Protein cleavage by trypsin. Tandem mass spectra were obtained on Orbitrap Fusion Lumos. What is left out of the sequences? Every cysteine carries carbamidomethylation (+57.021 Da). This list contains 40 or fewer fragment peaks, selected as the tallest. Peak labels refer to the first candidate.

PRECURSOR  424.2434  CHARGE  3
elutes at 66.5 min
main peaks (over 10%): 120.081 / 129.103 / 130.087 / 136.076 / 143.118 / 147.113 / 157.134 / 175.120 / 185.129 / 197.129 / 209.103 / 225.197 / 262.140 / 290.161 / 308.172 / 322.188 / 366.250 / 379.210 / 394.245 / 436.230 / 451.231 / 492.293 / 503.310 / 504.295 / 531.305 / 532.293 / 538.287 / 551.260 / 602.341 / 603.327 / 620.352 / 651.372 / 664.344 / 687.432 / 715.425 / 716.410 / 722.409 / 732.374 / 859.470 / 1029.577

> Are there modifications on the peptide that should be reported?
The answer is no.

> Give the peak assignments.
{"y1": 147.113, "y2": 262.140, "y4": 538.287, "y5": 651.372, "y6": 722.409, "y7": 859.470, "y9": 1029.577, "b6": 620.352, "y1-H2O": 129.103, "y1-NH3": 130.087, "b4-H2O": 394.245, "b5-H2O": 531.305, "b5-NH3": 532.293, "b6-H2O": 602.341, "b6-NH3": 603.327, "b7-H2O": 715.425, "b7-NH3": 716.410, "internal AI-CO": 157.134, "internal AI": 185.129, "internal HA": 209.103, "internal GLH": 308.172, "internal LHA": 322.188, "internal GLHA": 379.210, "imm. Y": 136.076}

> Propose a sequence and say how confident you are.
QLGLHAIIYDK (confidence 99%)